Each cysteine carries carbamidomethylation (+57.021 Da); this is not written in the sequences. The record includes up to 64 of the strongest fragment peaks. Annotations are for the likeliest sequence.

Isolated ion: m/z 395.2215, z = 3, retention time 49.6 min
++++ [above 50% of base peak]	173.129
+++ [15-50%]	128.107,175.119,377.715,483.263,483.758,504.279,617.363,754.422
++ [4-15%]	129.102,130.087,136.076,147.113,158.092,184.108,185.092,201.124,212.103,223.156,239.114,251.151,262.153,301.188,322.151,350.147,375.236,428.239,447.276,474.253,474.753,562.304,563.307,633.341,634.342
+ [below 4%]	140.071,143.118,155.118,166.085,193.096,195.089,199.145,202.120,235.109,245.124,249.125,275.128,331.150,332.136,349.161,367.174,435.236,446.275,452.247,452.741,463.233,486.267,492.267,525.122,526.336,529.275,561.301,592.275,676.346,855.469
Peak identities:
  175.119 y1
  262.153 y2
  375.236 y3
  504.279 y4
  617.363 y5
  754.422 y6
  377.715 y6++
  855.469 y7
  428.239 y7++
  492.267 y8++
  201.124 b2
  158.092 y1-NH3
  245.124 y2-NH3
  486.267 y4-H2O
  483.263 y8-H2O++
  483.758 y8-NH3++
  173.129 a2
  301.188 a3
  223.156 HL-CO internal
  239.114 TH internal
  251.151 HL internal
  349.161 QTH-H2O internal
  367.174 QTH internal
Possible sequences:
* SIQTHLELSR 99%
Modified residues: none; Chemical formula: C50H86N16O17; Theoretical neutral mass: 1182.6357 Da; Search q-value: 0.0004; From protein: Angiotensin-converting enzyme (BmAcer, Q9NDS8); Residues: 73-82; Protein's organism: Bombyx mori; Neutral mass: 1182.643 Da; Order not shown by the fragments: S1-I2

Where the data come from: Sample origin: Bombyx mori. Proteins were cut into peptides with trypsin. Spectra were recorded on Orbitrap Exploris 480 using HCD fragmentation.